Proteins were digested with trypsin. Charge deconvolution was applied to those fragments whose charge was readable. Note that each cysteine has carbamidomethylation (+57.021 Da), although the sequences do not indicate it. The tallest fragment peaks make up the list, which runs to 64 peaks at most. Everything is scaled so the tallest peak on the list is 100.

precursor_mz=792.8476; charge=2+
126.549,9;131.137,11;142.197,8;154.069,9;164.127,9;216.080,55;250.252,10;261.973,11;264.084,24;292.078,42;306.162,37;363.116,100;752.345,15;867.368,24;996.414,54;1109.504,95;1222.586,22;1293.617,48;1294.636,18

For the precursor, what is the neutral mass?
Computed: 1583.681 Da. Method: (m/z − 1.00728) × 2.

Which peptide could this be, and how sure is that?
CMALLEDMLSDMR, probability 99%

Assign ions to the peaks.
  363.116 b_3+
  1109.504 y_9+
  996.414 y_8+
  1293.617 y_11+
  292.078 b_2+
  306.162 y_2+
  264.084 a_2+
  867.368 y_7+
  1222.586 y_10+
  752.345 y_6+

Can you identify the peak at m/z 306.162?
That's y_2+ at m/z 306.162, in other words the last 2 residues (MR), charge 1+.

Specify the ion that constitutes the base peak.
m/z 363.116 is b_3+: the first 3 residues (CMA), charge 1+.

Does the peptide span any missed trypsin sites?
The peptide contains none.

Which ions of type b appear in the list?
b2 and b3.